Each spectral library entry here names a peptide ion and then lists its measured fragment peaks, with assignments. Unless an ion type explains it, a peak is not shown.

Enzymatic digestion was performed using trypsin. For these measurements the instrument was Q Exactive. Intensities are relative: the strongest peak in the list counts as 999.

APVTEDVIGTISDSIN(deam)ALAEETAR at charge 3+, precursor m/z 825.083
169.0964 (74) b2
175.1188 (146) y1
246.1553 (88) y2
268.1649 (75) b3
347.2035 (116) y3
476.2422 (90) y4
605.2866 (527) y5
676.3260 (999) y6
712.3494 (312) b7
789.4127 (424) y7
860.4459 (321) y8
965.4977 (123) b10-H2O
975.4742 (693) y9
983.5015 (95) b10
1078.5768 (245) b11-H2O
1088.5549 (87) y10
P(correct): 99%

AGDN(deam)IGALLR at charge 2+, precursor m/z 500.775
175.1185 (375) y1
201.1227 (269) int N(deam)I-CO
229.1175 (66) int N(deam)I
231.0605 (38) int DN(deam)
242.1488 (65) int IGA
288.2014 (108) y2
359.1186 (24) b4
384.2581 (22) y3-NH3
401.1656 (23) int GDN(deam)I
401.2847 (102) y3
472.3224 (93) y4
529.3438 (999) y5
642.4279 (206) y6
757.4523 (187) y7
872.4808 (82) y8
929.5000 (94) y9
P(correct): 99%